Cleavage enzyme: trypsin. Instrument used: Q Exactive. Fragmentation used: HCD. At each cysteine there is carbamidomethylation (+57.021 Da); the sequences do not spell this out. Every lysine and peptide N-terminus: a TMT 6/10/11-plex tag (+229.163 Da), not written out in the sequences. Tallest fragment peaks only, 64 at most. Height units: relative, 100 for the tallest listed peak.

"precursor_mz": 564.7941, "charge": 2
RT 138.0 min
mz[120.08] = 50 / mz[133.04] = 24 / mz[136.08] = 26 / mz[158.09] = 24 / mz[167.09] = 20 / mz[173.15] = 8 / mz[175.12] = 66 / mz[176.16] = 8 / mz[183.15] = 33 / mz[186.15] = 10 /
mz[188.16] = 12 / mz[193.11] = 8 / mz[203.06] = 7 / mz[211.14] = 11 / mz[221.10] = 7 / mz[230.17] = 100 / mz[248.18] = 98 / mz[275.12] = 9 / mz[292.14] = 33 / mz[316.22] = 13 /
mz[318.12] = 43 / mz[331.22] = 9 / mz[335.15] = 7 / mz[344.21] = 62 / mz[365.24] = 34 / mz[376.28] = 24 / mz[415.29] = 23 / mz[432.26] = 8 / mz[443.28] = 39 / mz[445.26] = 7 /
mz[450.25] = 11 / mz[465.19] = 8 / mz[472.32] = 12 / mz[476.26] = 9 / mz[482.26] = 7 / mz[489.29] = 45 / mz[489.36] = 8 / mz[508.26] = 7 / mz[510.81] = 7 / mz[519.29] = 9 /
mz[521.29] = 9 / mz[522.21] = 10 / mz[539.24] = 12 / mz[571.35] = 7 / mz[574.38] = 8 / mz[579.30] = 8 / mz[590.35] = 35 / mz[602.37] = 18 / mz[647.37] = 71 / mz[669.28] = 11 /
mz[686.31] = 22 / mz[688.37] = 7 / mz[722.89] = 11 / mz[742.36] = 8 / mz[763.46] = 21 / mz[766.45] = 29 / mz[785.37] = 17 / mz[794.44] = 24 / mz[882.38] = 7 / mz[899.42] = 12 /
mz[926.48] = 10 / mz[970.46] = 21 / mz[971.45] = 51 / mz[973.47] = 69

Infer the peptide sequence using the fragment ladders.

Precursor m/z 564.7941, charge 2+, neutral mass 1127.574 Da.

y series, C-terminal end first, starting from the mass of water plus a proton (19.018):
y1 175.12: +156.10 = R
y2 335.15: +160.03 = C(+57.02)
y4 539.24: +204.09 = tentatively F + G, order unknown
y5 686.31: +147.07 = F
y6 785.37: +99.06 = V
The whole peptide (MH+) lies 343.21 above the last y ion, matching N with the terminal +229.16

b ions: N-terminus first, starting mass one proton (1.007):
b1 344.21: +343.20 = N with the terminal +229.16
b2 443.28: +99.07 = V
b3 590.35: +147.07 = F
b4 647.37: +57.02 = G
b5 794.44: +147.07 = F
Mass difference, last b ion to MH+ minus H2O: 316.13 = tentatively C(+57.02) + R, order unknown

The match is the peptide NVFGFCR. Its calculated mass is 1127.575 Da.

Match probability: 99%
Ions assigned: tag ion (230.17), b4 (647.37), y1 (175.12), b1 (344.21), imm(F) (120.08), y2-NH3 (318.12), b2 (443.28), b3 (590.35), a5 (766.45), imm(C(cam)) (133.04), b5 (794.44), y1-NH3 (158.09), a2 (415.29), y5 (686.31), y6 (785.37), a1 (316.22), y4 (539.24), y5-NH3 (669.28), y4-NH3 (522.21), y3-NH3 (465.19), y2 (335.15)